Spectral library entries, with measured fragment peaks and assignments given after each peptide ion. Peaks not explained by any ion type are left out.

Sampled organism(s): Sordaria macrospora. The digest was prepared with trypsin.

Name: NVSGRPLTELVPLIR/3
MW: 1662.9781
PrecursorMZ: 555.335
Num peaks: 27
175.12 13 y1
183.15 3 PL-CO internal
186.12 76 a2
199.18 3 LI-CO internal
211.14 5 PL internal
214.12 15 b2
227.18 3 LI internal
249.67 5 y4++
271.18 2 y2-NH3
288.20 3 y2
301.16 10 SGR internal
401.29 4 y3
481.31 7 y4-NH3
498.34 66 y4
597.41 10 y5
682.42 7 y12++
710.49 9 y6
716.93 2 y13-H2O++
725.94 100 y13++
775.48 3 y14++
839.52 5 y7
937.48 6 b9-NH3
940.58 5 y8
954.50 17 b9
1050.56 3 b10-NH3
1067.59 10 b10
1150.72 24 y10
Est. probability: 0.99

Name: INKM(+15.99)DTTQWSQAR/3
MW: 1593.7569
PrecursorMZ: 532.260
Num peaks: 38
158.09 1 y1-NH3
159.09 26 immonium W
175.12 12 y1
200.14 1 a2
211.11 3 b2-NH3
216.10 3 SQ internal
228.13 7 b2
230.11 3 TQ internal
243.15 5 NK internal
246.16 8 y2
315.65 4 y5-NH3++
357.19 3 y3-NH3
374.21 11 y3
379.19 4 y6-H2O++
444.22 2 y4-NH3
461.25 67 y4
505.21 2 NKM(+15.99)D internal
618.29 4 b5
629.31 2 y5-H2O
630.30 4 y5-NH3
647.32 100 y5
684.32 4 y11++
701.33 2 b6-H2O
719.33 3 b6
757.37 2 y6-H2O
758.36 20 y6-NH3
775.38 36 y6
802.37 4 b7-H2O
820.38 2 b7
876.43 9 y7
948.44 4 b8
960.44 1 y8-NH3
977.47 3 y8
1075.47 1 y9-NH3
1092.50 4 y9
1239.52 5 y10
1464.65 5 y12-NH3
1481.68 5 y12
Est. probability: 0.99

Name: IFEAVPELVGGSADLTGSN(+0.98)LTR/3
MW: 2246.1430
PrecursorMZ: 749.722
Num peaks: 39
159.08 4 SA internal
175.12 12 y1
199.11 6 PE-CO internal
201.09 7 EA internal
215.14 3 LT internal
227.10 29 PE internal
233.17 33 a2
261.16 28 b2
276.17 8 y2
277.12 11 FE internal
300.16 8 EAV internal
340.19 46 PEL internal
348.16 31 FEA internal
389.25 23 y3
390.20 20 b3
439.26 18 VPEL internal
447.22 26 FEAV internal
461.24 33 b4
496.28 3 PELVG internal
504.28 9 y4
532.32 15 a5
560.31 31 b5
591.31 13 y5
648.33 100 y6
731.36 5 y7-H2O
786.41 13 b7
844.43 3 y17++
862.46 48 y8
899.49 21 b8
977.49 68 y9
998.55 4 b9
1048.52 30 y10
1135.55 17 y11
1174.56 3 y12-H2O
1192.59 16 y12
1231.57 10 y13-H2O
1249.60 94 y13
1330.65 4 y14-H2O
1461.74 3 y15
Est. probability: 0.99